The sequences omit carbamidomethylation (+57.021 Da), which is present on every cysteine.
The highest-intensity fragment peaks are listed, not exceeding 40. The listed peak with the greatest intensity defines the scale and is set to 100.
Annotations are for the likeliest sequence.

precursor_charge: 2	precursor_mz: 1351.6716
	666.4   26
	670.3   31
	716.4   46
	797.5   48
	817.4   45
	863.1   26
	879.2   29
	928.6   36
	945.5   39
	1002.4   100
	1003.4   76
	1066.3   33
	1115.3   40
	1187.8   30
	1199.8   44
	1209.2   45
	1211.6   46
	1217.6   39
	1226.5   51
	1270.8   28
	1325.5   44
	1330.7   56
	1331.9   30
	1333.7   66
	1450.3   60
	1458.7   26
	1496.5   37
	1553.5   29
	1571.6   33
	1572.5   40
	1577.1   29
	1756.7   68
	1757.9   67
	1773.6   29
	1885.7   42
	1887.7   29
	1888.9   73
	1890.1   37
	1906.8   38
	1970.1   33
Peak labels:
y6: 716.4
y7 +T: 817.4
y8 +Q: 945.5
y9 +G: 1002.4
y10 +L: 1115.3
y12 +NT: 1330.7
y13 +Q: 1458.7
y14 +L: 1571.6
y16 +GQ: 1756.7
y16 2+: 879.2
y17 +M: 1887.7
b18: 1757.9
b13-H2O: 1226.5
y12 isotope: 1331.9
y14 isotope: 1572.5
Rank 1: EGGSQVSGLMGQLQNTLGQTQQQANK
Certainty: 0.90
Modifications: none | Calculated mass: 2701.3090 Da | Error: +7.3 ppm | Share of listed intensity explained: 41% | Bond coverage: 10 of 25 | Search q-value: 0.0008

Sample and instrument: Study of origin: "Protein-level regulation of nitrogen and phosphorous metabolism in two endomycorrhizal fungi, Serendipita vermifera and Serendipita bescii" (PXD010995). The biological material was derived from Serendipita vermifera MAFF 305830. Sample conditions: method: 2D LC-MS/MS, LTQ Orbitrap. enzyme=trypsin. Fragment masses are of low resolution, good to about 0.5 m/z.